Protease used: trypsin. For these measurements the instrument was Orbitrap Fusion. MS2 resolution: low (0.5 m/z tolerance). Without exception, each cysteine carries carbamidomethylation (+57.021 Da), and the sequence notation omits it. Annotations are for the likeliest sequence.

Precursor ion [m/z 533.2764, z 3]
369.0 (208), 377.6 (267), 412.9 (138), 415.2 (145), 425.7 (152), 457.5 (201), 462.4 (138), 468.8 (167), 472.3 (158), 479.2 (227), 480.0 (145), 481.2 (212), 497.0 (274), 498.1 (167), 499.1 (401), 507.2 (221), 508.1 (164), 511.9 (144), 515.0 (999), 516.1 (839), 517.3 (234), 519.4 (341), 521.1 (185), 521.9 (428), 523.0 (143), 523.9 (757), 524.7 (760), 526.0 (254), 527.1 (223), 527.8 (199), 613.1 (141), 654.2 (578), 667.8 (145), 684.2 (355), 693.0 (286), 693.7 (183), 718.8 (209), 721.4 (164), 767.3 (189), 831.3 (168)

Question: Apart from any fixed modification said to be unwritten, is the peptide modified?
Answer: Reportable modification: yes; oxidation on M10.

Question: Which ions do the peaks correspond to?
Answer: y5 = 507.2, y6 +M[Oxidation] = 654.2, y7 +L = 767.3, y13^2 = 693.7, b8 = 831.3, b7 or y13-H2O^2 = 684.2

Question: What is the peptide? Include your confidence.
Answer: IVEALSAFLM[Oxidation]GSSEK
Certainty: high, 99%
Other possibilities: none

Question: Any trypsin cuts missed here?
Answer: No missed sites.

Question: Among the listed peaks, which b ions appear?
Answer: b8.

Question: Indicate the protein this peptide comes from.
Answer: Uncharacterized protein (KP509_38G046400, A0A8T2Q3I6), residues 96 to 110.